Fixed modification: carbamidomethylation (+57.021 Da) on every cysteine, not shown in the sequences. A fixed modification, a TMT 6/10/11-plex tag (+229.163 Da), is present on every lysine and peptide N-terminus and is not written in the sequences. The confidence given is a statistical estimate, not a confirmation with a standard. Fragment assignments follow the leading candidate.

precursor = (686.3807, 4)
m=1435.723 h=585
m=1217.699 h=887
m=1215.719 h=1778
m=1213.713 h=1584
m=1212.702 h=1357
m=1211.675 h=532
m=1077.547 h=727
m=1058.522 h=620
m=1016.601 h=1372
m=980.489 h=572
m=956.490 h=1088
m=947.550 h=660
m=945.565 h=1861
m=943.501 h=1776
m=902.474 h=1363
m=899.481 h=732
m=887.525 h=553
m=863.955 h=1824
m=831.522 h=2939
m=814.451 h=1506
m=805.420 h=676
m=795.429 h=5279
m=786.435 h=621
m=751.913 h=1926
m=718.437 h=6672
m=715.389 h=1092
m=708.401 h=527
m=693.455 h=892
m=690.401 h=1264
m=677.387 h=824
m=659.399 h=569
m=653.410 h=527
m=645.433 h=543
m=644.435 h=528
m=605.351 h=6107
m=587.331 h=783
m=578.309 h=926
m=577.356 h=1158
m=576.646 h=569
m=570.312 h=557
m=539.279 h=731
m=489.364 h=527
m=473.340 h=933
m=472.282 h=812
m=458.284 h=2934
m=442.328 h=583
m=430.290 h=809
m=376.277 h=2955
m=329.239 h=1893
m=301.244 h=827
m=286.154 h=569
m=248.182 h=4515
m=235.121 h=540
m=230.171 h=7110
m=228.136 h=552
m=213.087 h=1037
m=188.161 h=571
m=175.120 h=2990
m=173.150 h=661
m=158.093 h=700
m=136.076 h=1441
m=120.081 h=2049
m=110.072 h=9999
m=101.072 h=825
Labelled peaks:
101.072	Imm-Q
110.072	Imm-H
120.081	Imm-F
158.093	y1-NH3+
175.120	y1+
228.136	internal-LN
230.171	whole tag
286.154	y2-NH3+
301.244	a1+
329.239	b1+
430.290	a2+
458.284	b2+
577.356	a3+
587.331	y5+
605.351	b3+
708.401	y10++
715.389	y6+
718.437	b4+
751.913	y11++
795.429	y12++
814.451	y7+
831.522	b5+
863.955	y13++
899.481	y14++
943.501	y8+
945.565	b6+
1016.601	b7+
1058.522	y9+
1211.675	b18-H2O++
Match: VEFLLNAHSSKDEVQNAVQR, 0.99
Modified residues: only the fixed ones; Elemental formula: C114[13C]8H198N32[15N]2O37; Theoretical neutral mass: 2741.4866 Da; Matched intensity: 66%; Bonds covered: 16 of 19; Organism: Homo sapiens; Neutral mass: 2741.494 Da; Stretches of unproven order: N16-Q19

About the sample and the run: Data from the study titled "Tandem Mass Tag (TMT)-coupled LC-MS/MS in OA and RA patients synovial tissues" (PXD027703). Sample source (organism): Homo sapiens. Recorded for this sample: run type: fraction series; material: synovial tissue; mixed groups: rheumatoid arthritis pools and osteoarthritis pools; extract: high pH reversed-phase peptide fraction. Proteins were digested with trypsin. Instrument used: Q Exactive. Fragmentation used: HCD.